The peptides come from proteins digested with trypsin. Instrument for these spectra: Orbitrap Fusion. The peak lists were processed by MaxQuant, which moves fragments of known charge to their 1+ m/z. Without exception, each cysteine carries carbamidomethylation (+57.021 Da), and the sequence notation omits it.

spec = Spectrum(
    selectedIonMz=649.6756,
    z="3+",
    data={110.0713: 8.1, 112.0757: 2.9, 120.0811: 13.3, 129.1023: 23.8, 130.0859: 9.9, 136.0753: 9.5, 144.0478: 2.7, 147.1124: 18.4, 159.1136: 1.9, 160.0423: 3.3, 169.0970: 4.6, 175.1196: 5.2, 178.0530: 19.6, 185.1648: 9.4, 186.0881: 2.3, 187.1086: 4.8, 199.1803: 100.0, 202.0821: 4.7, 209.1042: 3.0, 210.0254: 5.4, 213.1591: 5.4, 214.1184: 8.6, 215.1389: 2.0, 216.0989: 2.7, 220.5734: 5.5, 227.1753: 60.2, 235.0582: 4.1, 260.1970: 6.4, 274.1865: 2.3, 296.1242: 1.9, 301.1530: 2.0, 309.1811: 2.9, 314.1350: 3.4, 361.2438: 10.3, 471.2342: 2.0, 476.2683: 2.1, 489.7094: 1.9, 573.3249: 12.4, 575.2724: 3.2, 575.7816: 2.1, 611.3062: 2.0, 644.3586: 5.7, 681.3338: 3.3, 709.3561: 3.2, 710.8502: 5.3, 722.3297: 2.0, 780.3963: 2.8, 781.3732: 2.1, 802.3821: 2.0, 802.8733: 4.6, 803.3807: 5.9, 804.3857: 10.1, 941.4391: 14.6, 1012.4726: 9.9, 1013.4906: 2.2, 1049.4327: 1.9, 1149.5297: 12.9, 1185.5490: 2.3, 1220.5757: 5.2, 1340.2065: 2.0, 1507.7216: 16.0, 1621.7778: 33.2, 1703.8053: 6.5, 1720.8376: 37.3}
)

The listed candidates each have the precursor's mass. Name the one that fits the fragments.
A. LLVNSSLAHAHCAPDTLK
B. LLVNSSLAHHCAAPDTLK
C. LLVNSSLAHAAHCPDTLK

A, LLVNSSLAHAHCAPDTLK.

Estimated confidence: secure
Identified fragments: {"199.1803": "a2", "227.1753": "b2", "1720.8376": "y16", "1621.7778": "y15", "129.1023": "y1-H2O", "147.1124": "y1", "1507.7216": "y14", "941.4391": "y8", "1149.5297": "y10", "573.3249": "y5", "361.2438": "y3", "804.3857": "y7", "1012.4726": "y9", "130.0859": "y1-NH3", "185.1648": "LV-CO internal", "214.1184": "VN internal", "110.0713": "immonium H", "1703.8053": "y16-NH3", "260.1970": "y2", "803.3807": "y15-NH3²⁺+i", "644.3586": "y6", "213.1591": "LV internal", "710.8502": "y13²⁺", "1220.5757": "y11", "202.0821": "NS internal", "169.0970": "AP internal", "802.8733": "y15-NH3²⁺", "314.1350": "PDT internal", "575.2724": "y10²⁺", "209.1042": "AH internal", "476.2683": "y4", "215.1389": "TL internal", "802.3821": "y15-H2O²⁺", "471.2342": "y8²⁺", "296.1242": "PDT-H2O internal"}